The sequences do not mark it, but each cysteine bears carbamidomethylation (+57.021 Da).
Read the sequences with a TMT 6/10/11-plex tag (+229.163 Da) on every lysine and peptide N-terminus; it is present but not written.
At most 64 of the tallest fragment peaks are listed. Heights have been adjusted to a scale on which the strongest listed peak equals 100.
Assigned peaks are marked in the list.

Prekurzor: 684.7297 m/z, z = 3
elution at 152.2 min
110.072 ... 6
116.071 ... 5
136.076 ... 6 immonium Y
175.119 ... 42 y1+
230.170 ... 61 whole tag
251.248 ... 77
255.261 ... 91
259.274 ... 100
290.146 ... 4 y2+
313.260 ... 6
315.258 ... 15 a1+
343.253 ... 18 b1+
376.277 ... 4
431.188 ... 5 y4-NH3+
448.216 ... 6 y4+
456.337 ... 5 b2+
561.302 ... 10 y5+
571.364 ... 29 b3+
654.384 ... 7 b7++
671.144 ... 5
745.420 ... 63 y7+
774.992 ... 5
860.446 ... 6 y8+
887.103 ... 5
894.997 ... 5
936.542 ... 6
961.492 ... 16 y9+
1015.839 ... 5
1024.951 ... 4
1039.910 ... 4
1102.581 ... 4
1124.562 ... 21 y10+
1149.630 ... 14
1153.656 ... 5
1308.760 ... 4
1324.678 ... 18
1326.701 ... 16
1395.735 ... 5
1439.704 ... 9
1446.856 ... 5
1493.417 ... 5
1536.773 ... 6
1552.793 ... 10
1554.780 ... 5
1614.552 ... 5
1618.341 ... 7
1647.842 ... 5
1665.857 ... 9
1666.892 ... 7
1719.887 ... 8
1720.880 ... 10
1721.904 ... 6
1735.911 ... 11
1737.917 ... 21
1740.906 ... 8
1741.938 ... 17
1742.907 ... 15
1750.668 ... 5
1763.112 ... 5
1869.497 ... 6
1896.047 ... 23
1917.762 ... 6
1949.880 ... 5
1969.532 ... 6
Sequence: LLDKYTDAIIASDR
Match confidence: very strong, 99%
Modifications: only the fixed ones | Error: +0.2 ppm | Source protein: Uncharacterized protein (MGAL_10B005399, A0A8B6FD06) | Organism: Mytilus galloprovincialis | Residues the ladder does not order: A8-I9, A11-S12

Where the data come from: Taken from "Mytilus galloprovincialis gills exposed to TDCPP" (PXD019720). Origin (species): Mytilus galloprovincialis. Experimental condition: run type: fraction series; material: gills; mixed conditions: control, solvent control (acetone) and TDCPP 10 µg/L at 7 and 28 days; extract: high pH reversed-phase peptide fraction; fraction: fraction 6. Digest: trypsin. The instrument in this experiment was LTQ Orbitrap Elite.